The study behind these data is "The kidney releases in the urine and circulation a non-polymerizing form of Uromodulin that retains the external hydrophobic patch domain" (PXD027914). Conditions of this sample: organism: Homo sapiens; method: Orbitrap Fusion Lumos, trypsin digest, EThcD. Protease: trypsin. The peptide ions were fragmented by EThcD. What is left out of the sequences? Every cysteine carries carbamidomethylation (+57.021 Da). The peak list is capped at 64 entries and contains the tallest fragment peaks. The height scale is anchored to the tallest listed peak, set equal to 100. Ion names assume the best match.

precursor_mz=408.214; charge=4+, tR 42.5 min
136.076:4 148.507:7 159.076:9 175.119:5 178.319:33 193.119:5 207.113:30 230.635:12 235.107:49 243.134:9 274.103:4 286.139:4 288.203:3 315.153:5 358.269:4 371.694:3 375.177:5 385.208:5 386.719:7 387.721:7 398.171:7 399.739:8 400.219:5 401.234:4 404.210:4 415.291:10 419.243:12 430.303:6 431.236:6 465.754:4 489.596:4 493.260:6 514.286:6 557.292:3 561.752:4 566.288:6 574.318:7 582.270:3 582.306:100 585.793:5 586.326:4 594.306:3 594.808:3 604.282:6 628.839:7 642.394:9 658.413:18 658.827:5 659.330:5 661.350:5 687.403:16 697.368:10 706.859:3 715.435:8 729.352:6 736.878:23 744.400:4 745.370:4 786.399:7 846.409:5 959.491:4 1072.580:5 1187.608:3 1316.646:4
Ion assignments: y1 (175.119), y3²⁺ (230.635), y6²⁺ (401.234), y7²⁺ (465.754), y9²⁺ (586.326), y12³⁺ (489.596), z8²⁺ (514.286), z10²⁺ (628.839), z11²⁺ (697.368), b10²⁺ (585.793), c3 (375.177), c5 (604.282), c7 (846.409), c8 (959.491), c9 (1072.580), c10 (1187.608), c10²⁺ (594.306), c11 (1316.646), c11²⁺ (658.827), c12²⁺ (736.878), imm(Y) (136.076), c10²⁺ M+1 (594.808), c11²⁺ M+1 (659.330)
Top candidate: YGHTQLELLDERR (prob. 99%)
PTMs: none
Theoretical neutral mass: 1628.8271 Da
Bonds covered: 12 of 12
Precursor neutral mass: 1628.827 Da
Probably co-isolated: TGDIGLLK (2+), giving b2 (159.076), b3 (274.103), y4 (430.303), b6 (557.292), y6 (658.413), y7 (715.435)